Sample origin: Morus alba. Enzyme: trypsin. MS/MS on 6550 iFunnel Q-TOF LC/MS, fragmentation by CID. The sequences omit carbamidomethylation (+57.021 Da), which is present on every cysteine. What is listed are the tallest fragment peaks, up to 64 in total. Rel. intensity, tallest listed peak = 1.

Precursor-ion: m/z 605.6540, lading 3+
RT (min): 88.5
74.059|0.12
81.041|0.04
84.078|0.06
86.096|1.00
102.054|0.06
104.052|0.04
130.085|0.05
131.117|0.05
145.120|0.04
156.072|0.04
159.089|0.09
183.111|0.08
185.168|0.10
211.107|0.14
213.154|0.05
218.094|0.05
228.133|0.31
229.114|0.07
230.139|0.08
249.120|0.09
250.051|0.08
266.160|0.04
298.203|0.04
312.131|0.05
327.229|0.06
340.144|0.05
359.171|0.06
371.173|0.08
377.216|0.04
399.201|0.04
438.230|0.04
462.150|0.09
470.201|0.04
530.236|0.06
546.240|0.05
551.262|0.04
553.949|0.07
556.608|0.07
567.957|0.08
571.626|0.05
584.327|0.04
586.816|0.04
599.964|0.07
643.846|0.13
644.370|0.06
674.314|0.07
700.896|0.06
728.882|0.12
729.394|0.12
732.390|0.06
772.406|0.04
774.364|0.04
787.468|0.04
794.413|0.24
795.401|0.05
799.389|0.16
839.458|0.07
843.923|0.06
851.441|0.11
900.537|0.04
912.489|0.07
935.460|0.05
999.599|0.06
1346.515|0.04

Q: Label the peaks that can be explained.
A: 74.06: y1 2+; 399.20: y3; 799.39: y7; 912.49: y8; 586.82: y10 2+; 643.85: y11 2+; 728.88: y13 2+; 794.41: y14 2+; 851.44: y15 2+; 567.96: y15 3+; 228.13: b2; 359.17: b3; 130.09: y1-NH3; 266.16: y2-H2O; 211.11: b2-NH3; 599.96: p-NH3 3+; 86.10: Imm-L/I; 102.05: Imm-E; 104.05: Imm-M

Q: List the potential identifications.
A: LNMGLNFILSAELDHK
Confidence: 99%
Other contenders: none